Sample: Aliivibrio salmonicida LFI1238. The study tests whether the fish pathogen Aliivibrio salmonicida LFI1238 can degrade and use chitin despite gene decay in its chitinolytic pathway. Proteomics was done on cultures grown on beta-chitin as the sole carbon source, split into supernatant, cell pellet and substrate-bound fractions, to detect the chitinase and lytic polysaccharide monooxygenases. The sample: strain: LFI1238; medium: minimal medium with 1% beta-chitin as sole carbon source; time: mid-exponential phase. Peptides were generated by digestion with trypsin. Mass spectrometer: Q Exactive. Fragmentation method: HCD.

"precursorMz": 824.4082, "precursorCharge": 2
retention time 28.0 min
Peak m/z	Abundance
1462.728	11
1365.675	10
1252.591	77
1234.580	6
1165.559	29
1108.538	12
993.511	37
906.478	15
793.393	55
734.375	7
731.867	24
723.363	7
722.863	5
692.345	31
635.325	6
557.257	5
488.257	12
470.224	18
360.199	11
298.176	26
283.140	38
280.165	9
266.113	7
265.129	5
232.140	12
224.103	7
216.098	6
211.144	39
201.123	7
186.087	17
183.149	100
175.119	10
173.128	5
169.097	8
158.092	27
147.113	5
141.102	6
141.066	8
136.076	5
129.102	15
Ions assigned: 175.119 is y(1) +R, 232.140 is y(2) +G, 360.199 is y(3) +Q, 488.257 is y(4) +Q, 635.325 is y(5) +F, 692.345 is y(6) +G, 793.393 is y(7) +T, 906.478 is y(8) +I, 993.511 is y(9) +S, 1108.538 is y(10) +D, 1165.559 is y(11) +G, 1252.591 is y(12) +S, 1365.675 is y(13) +I, 1462.728 is y(14) +P, 731.867 is y(14)++, 186.087 is b(2) +NA, 283.140 is b(3) +P, 1234.580 is y(12)-H2O, 722.863 is y(14)-H2O++, 265.129 is b(3)-H2O, 266.113 is b(3)-NH3, 158.092 is a(2), 141.102 is internal-AP-CO, 169.097 is internal-AP, 173.128 is internal-IS-CO, 183.149 is internal-PI-CO, 201.123 is internal-IS, 211.144 is internal-PI, 280.165 is internal-PIS-H2O, 298.176 is internal-PIS, 470.224 is internal-PISGD, 557.257 is internal-PISGDS, 723.363 is y(14)-H2O++ iso1
Possible sequences:
#1 NAPISGDSITGFQQGR	99%
Modified residues: none | Precursor mass error: +0.4 ppm | Bonds covered: 14 of 15 | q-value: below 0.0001 | From protein: Exported protein (VSAL_I1554, B6ELS1) | Position in protein: 184-199